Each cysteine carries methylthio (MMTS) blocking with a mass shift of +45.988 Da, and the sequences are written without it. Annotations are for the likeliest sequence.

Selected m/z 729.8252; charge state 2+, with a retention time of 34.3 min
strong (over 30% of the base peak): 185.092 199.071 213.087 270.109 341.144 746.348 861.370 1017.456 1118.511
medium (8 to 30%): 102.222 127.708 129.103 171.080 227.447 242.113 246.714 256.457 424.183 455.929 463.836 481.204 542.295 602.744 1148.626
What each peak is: 1118.51 y10, 270.11 b3, 1017.46 y9, 861.37 y7, 199.07 b2, 341.14 b4, 746.35 y6, 481.20 b6-H2O, 424.18 b5-H2O, 242.11 a3
Best match: (+26.02)-DGAATGVDAICTHR
ID confidence: tentative, 40%
Could also be: other (tentative, 60%)

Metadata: The sample was prepared from Homo sapiens. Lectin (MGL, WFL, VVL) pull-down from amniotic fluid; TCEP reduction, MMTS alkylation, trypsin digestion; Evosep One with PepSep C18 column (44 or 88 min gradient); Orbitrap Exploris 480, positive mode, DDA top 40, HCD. Recorded for this sample: material: amniotic fluid. Peptides were produced with trypsin as the protease. The measurements were made on Orbitrap Exploris 480.